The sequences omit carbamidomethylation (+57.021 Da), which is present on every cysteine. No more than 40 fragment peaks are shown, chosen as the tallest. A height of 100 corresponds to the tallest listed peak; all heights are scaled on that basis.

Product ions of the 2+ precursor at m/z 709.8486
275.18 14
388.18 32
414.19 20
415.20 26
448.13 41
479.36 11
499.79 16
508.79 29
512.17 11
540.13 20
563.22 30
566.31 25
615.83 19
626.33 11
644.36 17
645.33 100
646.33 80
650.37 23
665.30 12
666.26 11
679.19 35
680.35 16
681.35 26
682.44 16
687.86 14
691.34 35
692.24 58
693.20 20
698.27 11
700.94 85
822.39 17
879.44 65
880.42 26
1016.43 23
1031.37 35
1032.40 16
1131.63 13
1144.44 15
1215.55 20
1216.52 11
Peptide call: TSVDHGTAFDIAGK
Reliability: 99%
PTMs: none
Elemental formula: C61H95N17O22
Monoisotopic mass: 1417.6838 Da
Mass error: -0.8 ppm
Matched intensity: 48%
Bond coverage: 10 of 13
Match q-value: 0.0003
Taxon: Thermaerobacillus caldiproteolyticus
Neutral mass: 1417.683 Da
Order taken from the database: T1-S2, F9-D10, G13-K14
Assignments:
275.18 → y3
388.18 → y4
650.37 → y6
822.39 → y8
879.44 → y9
1016.43 → y10
508.79 → y10++
1131.63 → y11
566.31 → y11++
615.83 → y12++
540.13 → b5
698.27 → b7
1031.37 → b10
1144.44 → b11
1215.55 → b12
499.79 → y10-H2O++
512.17 → a5
700.94 → parent-H2O++
880.42 → y9 isotope
1032.40 → b10 isotope
1216.52 → b12 isotope

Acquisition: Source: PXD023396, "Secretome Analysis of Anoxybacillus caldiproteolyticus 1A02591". The sample is from Thermaerobacillus caldiproteolyticus. Recorded for this sample: strain: 1A02591; material: culture supernatant (secretome); medium: casein medium (0.3% casein, 0.2% yeast extract, artificial seawater, pH 7.5); time: 12 h growth at 55°C; extract: TCA/acetone precipitated proteins, trypsin digest; genome: JAEILW000000000. Peptides were generated by digestion with trypsin. The spectra come from LTQ Orbitrap Elite, and fragmentation was by CID. Fragments were measured at unit resolution, so match them within 0.5 m/z.